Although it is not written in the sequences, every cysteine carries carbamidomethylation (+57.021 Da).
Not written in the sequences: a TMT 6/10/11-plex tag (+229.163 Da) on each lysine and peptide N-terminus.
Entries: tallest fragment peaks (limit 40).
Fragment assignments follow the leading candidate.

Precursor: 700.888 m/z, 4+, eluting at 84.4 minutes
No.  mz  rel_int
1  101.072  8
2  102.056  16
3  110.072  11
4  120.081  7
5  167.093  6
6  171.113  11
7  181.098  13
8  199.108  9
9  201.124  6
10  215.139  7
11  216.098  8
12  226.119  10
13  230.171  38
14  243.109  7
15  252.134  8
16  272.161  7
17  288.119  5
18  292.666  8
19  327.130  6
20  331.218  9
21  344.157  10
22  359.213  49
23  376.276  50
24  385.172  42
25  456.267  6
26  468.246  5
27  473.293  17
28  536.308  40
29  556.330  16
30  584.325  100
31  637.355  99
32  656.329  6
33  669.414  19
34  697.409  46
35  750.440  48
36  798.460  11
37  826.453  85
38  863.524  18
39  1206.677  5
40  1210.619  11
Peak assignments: 584.325 b3 | 637.355 y3 | 826.453 b5 | 376.276 y1 | 359.213 b1 | 750.440 y4 | 697.409 b4 | 385.172 int(PTAD) | 536.308 y2 | 230.171 intact tag | 669.414 a4 | 863.524 y5 | 556.330 a3 | 102.056 immonium E | 181.098 int(PT-H2O) | 171.113 int(GI) | 798.460 a5 | 1210.619 b9 | 226.119 int(PQ) | 344.157 int(TNQ) | 199.108 int(PT) | 331.218 a1 | 216.098 int(TN) | 101.072 immonium Q | 215.139 int(LT) | 243.109 int(NQ) | 272.161 int(LTG) | 456.267 b2 | 288.119 int(TAD) | 1206.677 y8 | 468.246 int(PQIE)
Top hit: EPQIEPTADLTGITNQLITCK
Probability correct: 99%
Modified residues: only the fixed ones
Chemical formula: C116[13C]8H208N28[15N]2O40S
Calculated mass: 2799.5094 Da
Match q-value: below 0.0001
Protein: Titin (Ttn, A2ASS6)
Position in protein: 30429-30449
Measured neutral mass: 2799.523 Da

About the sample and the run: This sample is of Mus musculus origin. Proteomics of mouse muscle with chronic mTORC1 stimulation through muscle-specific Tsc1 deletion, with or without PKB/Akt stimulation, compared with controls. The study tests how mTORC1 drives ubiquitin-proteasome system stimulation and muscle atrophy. Conditions of this sample: material: skeletal muscle. enzyme=trypsin. Run on Q Exactive HF.